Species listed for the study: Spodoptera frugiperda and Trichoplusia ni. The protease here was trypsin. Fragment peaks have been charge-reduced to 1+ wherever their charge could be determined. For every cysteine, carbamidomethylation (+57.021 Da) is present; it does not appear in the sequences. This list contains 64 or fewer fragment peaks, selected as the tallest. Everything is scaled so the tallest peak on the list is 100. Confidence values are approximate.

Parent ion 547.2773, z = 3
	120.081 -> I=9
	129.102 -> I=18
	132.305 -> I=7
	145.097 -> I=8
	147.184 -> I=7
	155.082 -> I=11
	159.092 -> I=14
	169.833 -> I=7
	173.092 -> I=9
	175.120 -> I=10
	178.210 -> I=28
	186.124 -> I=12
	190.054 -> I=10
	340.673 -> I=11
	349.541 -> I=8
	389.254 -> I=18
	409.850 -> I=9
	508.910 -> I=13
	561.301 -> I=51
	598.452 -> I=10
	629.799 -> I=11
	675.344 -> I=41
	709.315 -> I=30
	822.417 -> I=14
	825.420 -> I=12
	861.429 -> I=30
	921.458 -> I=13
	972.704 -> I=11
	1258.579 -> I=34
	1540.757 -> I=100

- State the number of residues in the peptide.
  The peptide has 15 residues.

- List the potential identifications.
  VPGKPNADWNGDITR
P(correct): 99%

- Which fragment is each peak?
  y14	1540.757
y5	561.301
y6	675.344
y11	1258.579
y7	861.429
y3	389.254
W immonium	159.092
y3-H2O++	186.124
int. PG	155.082
y11++	629.799
y1	175.120

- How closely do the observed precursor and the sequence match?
  Computed m/z 547.2777, giving -0.8 ppm error.